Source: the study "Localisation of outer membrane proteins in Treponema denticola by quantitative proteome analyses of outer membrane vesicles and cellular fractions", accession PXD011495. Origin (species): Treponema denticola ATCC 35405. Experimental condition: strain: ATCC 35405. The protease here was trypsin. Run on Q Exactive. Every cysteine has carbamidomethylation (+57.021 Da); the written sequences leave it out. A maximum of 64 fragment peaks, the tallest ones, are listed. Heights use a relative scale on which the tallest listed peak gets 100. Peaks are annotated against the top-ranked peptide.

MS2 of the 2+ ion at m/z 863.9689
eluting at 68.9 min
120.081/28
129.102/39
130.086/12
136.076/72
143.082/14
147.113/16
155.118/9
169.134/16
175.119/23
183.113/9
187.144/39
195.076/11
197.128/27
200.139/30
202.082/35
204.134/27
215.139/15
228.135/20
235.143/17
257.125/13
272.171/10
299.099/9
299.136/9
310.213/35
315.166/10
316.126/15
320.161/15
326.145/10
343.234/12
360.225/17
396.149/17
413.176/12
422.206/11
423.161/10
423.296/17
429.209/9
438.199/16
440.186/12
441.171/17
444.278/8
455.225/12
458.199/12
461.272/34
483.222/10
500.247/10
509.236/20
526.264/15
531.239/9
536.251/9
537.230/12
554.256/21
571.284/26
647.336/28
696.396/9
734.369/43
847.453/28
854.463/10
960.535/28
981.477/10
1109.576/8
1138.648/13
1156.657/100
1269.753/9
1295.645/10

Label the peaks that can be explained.
129.102 y1-H2O, 130.086 y1-NH3, 143.082 b2, 147.113 y1, 204.134 y2, 257.125 b3, 310.213 internal LPV, 315.166 internal SNL, 316.126 internal NSN, 326.145 b4-H2O, 360.225 y4, 423.296 internal LPVL, 429.209 internal NSNL, 440.186 b5-H2O, 441.171 b5-NH3, 458.199 b5, 461.272 y5, 554.256 b6-NH3, 571.284 b6, 647.336 y7, 734.369 y8, 847.453 y9, 960.535 y10, 1138.648 y12-H2O, 1156.657 y12, 1269.753 y13

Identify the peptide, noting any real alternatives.
* AANSNLPVLLSGETGVGK, 99%

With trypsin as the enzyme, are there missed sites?
No site was missed.

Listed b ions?
b2, b3, b5 and b6.

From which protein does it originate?
Sigma-54-binding protein (TDE_2593, Q73JI2), residues 159 to 176.

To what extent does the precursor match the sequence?
The calculated m/z is 863.9703, so the error is -1.7 ppm.